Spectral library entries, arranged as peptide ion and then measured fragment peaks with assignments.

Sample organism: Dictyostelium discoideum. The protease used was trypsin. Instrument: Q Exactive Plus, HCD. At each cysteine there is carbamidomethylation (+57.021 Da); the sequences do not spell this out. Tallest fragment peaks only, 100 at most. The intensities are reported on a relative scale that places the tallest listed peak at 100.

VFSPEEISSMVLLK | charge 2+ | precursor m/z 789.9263
127.050|3,
129.102|16 = y1-18,
130.065|4,
130.086|15 = y1-17,
136.075|6,
138.407|3,
147.113|26 = y1,
157.097|13 = internal SP-28,
159.092|7,
162.395|3,
167.081|6 = internal SP-18,
169.097|3,
175.119|7,
178.053|17,
185.092|17 = internal SP,
199.107|28 = internal PE-28,
201.124|5 = internal IS,
210.025|4,
214.117|5,
219.149|77 = a2,
227.103|38 = internal PE,
229.066|3,
235.107|5 = internal FS,
247.144|64 = b2,
259.092|6 = internal EE,
260.197|15 = y2,
296.124|15 = internal SPE-18,
306.112|3 = internal SSM,
314.135|8 = internal SPE,
334.144|4,
334.176|39 = b3,
356.146|38 = internal PEE,
357.444|3,
373.282|18 = y3,
377.188|4,
381.291|3,
405.182|5 = internal SSMV,
423.695|3,
441.242|4,
443.180|19 = internal SPEE,
469.232|14 = internal PEEI,
472.353|5 = y4,
538.251|5,
556.263|4 = internal PEEIS,
603.392|4 = y5,
623.342|100 = y11^2,
657.854|6 = y12-18^2,
666.857|67 = y12^2,
677.874|5,
690.419|8 = y6,
691.436|4,
698.330|4,
777.459|35 = y7,
780.921|36 = precursor-18^2,
802.407|5 = b7,
873.402|5,
890.546|24 = y8,
1019.586|30 = y9,
1117.801|4,
1148.625|7 = y10,
1245.674|47 = y11,
1332.714|41 = y12,
1524.885|6,
1525.295|7
Conf.: secure

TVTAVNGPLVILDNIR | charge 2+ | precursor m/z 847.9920
129.102|7,
130.066|5,
136.076|10,
145.097|8 = internal TA-28,
147.112|7,
169.098|7,
173.092|25 = internal TA,
173.129|65 = a2,
175.119|34 = y1,
178.053|21,
183.114|7 = b2-18,
183.149|6,
199.108|9,
200.139|8,
201.123|53 = b2,
210.025|11,
214.121|5 = internal VN,
249.108|6,
258.146|7,
272.161|9 = internal VTA,
284.161|46 = b3-18,
302.171|14 = b3,
310.213|6 = internal PLV,
324.921|7,
329.184|5,
346.161|27,
355.199|82 = b4-18,
373.209|31 = b4,
402.247|43 = y3,
436.257|7,
444.283|5 = a5,
472.278|26 = b5,
508.789|6,
517.273|23 = y4,
586.324|13 = b6,
630.359|36 = y5,
682.495|7,
739.424|11 = y14-17^2,
743.439|62 = y6,
747.939|7 = y14^2,
748.436|13,
839.483|28 = precursor-17^2,
842.512|26 = y7,
952.558|7 = b10,
1052.645|52 = y9,
1082.908|7,
1109.674|64 = y10,
1206.693|11 = y11-17,
1223.713|100 = y11,
1225.747|7,
1322.781|14 = y12,
1494.841|9
Conf.: secure

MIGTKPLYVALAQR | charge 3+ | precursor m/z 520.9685
129.103|78,
130.065|3,
130.086|7,
134.993|2,
136.066|2,
136.076|32 = Imm-Y,
143.118|7 = internal IG-28,
147.112|9,
157.133|9 = internal AL-28,
158.092|2 = y1-17,
160.042|3,
171.112|6 = internal IG,
172.116|48,
175.119|23 = y1,
176.020|3,
178.053|28,
183.150|14 = internal PL-28,
185.128|8 = internal AL,
185.165|12,
187.144|9,
199.181|10,
200.103|3 = internal AQ,
201.123|3,
208.108|5,
210.025|18,
211.144|15 = internal PL,
212.041|3,
212.140|3 = internal TK-18,
213.160|6,
215.139|3,
217.116|3,
217.137|100 = a2,
219.131|2,
219.150|7,
220.927|7,
223.064|2,
227.175|7,
230.149|3 = internal TK,
233.164|3,
235.145|3 = internal YV-28,
244.153|2 = y4^2,
245.132|22 = b2,
247.144|2,
262.055|2,
263.139|2 = internal YV,
265.118|2,
268.140|2,
269.160|3 = internal GTK-18,
279.670|4 = y5^2,
286.150|6 = y2-17,
287.172|2 = internal GTK,
299.063|15,
301.061|6,
303.178|9 = y2,
311.960|3,
313.190|2,
343.932|11,
357.187|3 = y3-17,
374.214|54 = y3,
385.942|6,
428.236|8,
438.757|2,
452.755|3 = b8^2,
453.190|7,
473.277|3 = internal PLYV,
487.298|43 = y4,
501.082|2,
502.291|18 = b9^2,
502.785|3,
515.808|3 = y9^2,
516.311|3 = y9^2 M+1,
537.805|9 = b10^2,
544.319|2,
558.336|63 = y5,
558.419|2,
579.851|5 = y10^2,
594.338|3 = b11^2,
603.314|3,
609.324|7,
632.377|3,
657.407|25 = y6,
658.889|78 = y12^2,
660.380|9,
672.878|6,
675.359|24,
699.410|6,
715.430|20 = y13^2,
741.434|5 = b7,
772.467|2,
782.372|6,
813.446|8,
820.467|16 = y7,
830.481|3,
831.463|3,
904.495|19 = b8,
933.557|6 = y8,
1003.571|6 = b9,
1030.605|49 = y9,
1032.622|3,
1074.596|3 = b10
Conf.: secure

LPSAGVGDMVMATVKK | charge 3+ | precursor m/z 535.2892
129.103|100 = y1-18,
130.086|19 = y1-17,
136.076|21,
147.113|28 = y1,
153.102|19,
155.118|6,
157.097|12,
159.076|5,
159.113|77,
160.042|7,
167.056|5,
167.081|6,
173.128|7,
175.119|33,
178.053|53,
183.150|25 = a2,
185.092|12,
185.164|19,
187.108|33,
200.139|20,
201.105|21,
201.123|13,
203.085|6,
203.121|11,
210.026|25,
211.145|29 = b2,
212.041|6,
213.159|14,
216.097|14 = internal SAG,
228.133|12 = internal AGV,
228.171|6,
229.100|17,
231.115|6,
233.148|6,
238.119|13 = internal PSA-18,
256.129|5 = internal PSA,
257.195|7 = y2-18,
275.207|27 = y2,
286.121|18 = internal MAT-18,
287.170|5,
294.182|6,
299.062|34,
301.151|27,
304.132|6 = internal MAT,
313.150|11 = internal PSAG,
323.205|5,
338.632|23,
339.203|6 = y6^2,
359.028|5,
374.151|7,
374.276|6 = y3,
384.224|6,
385.189|5,
412.219|11 = internal PSAGV,
414.234|6,
415.038|6,
442.239|6,
442.735|6,
454.258|5 = y8^2,
459.238|5,
470.294|6,
475.322|20 = y4,
487.716|12,
494.275|29,
496.245|7,
497.595|79 = y15^3,
503.106|11,
510.907|29,
513.278|11,
519.920|11,
520.908|30,
526.776|5,
526.846|10,
529.283|13 = precursor-18^3,
530.305|17,
540.285|6 = y10^2,
546.362|42 = y5,
584.270|27,
618.328|13 = y12^2,
652.325|6,
652.440|7,
657.336|57,
670.455|6,
677.402|75 = y6,
695.364|14,
697.361|80,
715.309|13,
726.382|5,
730.418|5,
745.892|42 = y15^2,
770.424|15,
776.471|16 = y7,
800.397|5 = a9,
828.393|18 = b9,
838.539|15,
857.511|6,
867.440|7,
884.465|72,
927.460|5 = b10,
1079.555|16 = y10
Conf.: secure